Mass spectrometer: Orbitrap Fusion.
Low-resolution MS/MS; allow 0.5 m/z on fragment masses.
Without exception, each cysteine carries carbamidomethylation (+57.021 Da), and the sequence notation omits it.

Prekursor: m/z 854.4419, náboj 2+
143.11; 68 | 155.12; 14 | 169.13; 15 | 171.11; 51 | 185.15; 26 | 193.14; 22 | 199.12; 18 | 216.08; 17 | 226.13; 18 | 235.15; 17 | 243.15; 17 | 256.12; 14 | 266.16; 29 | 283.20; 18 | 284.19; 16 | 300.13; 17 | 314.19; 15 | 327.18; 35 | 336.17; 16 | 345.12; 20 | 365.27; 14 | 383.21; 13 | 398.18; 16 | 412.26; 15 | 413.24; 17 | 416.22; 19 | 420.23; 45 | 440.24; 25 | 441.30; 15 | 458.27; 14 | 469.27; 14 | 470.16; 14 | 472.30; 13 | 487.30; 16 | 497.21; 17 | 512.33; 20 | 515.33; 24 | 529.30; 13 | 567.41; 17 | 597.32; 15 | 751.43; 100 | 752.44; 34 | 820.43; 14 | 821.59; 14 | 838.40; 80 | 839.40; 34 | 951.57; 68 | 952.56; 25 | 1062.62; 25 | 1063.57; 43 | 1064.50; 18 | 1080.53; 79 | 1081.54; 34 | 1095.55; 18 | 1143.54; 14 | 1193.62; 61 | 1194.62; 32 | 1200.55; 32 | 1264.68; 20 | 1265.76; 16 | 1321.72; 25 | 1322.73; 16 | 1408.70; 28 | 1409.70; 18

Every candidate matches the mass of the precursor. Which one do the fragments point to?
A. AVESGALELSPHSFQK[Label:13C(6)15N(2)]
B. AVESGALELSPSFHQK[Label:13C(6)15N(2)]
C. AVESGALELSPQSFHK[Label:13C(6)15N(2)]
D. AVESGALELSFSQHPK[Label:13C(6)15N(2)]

AVESGALELSPSFHQK[Label:13C(6)15N(2)], choice B.

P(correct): 0.99
Matched peaks: 751.43 y(6) | 838.40 y(7) | 1080.53 y(9) | 143.11 a(2) | 951.57 y(8) | 1193.62 y(10) | 171.11 b(2) | 420.23 y(3) | 1063.57 y(9)-NH3 | 1081.54 y(9) isotope | 752.44 y(6) isotope | 839.40 y(7) isotope | 1194.62 y(10) isotope | 266.16 y(2)-NH3 | 1408.70 y(13) | 952.56 y(8) isotope | 1321.72 y(12) | 515.33 b(6) | 1264.68 y(11) | 416.22 a(5) | 283.20 y(2) | 1409.70 y(13) isotope | 1064.50 y(9)-NH3 isotope | 300.13 b(3) | 497.21 b(6)-H2O | 567.41 y(4) | 1322.73 y(12) isotope | 1265.76 y(11) isotope | 487.30 a(6) | 597.32 y(10)++ | 820.43 y(7)-H2O | 155.12 y(1)